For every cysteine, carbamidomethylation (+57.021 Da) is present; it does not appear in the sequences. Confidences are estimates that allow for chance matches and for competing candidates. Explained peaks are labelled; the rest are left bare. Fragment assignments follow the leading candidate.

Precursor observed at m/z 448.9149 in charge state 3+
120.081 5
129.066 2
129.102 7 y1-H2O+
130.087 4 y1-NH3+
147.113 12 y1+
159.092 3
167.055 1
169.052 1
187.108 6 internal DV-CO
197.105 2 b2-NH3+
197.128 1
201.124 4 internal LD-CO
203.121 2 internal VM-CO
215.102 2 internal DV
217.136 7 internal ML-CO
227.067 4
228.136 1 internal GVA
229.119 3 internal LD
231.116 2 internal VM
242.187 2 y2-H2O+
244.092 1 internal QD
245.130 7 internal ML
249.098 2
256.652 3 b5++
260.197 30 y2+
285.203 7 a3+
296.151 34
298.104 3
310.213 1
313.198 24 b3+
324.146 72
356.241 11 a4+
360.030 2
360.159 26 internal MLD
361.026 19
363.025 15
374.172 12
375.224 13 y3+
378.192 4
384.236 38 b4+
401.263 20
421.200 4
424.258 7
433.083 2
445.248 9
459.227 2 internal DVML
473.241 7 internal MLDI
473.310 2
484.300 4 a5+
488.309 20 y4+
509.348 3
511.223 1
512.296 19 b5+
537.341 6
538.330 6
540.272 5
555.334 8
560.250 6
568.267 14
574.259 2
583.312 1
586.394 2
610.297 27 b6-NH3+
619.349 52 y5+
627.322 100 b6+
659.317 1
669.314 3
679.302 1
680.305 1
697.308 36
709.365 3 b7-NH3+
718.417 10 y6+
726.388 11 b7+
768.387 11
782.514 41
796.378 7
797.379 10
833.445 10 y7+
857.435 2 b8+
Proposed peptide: RGVAQDVMLDIK
ID confidence: very high
Runners-up: -
Modifications: none
Calculated monoisotopic mass: 1343.7231 Da
Share of listed intensity explained: 55%
Backbone bonds with an ion: 9 of 11
Residues the ladder does not order: R1-V3

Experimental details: The study covers Spodoptera frugiperda and Trichoplusia ni. Recorded for this sample: strain: High Five; material: cells; extract: tryptic peptides, high pH reversed-phase prefractionated; method: MaxQuant Andromeda peak list, HCD FTMS. Peptides were produced with trypsin as the protease. Fragments with a clear isotope pattern were recalculated as singly charged ions.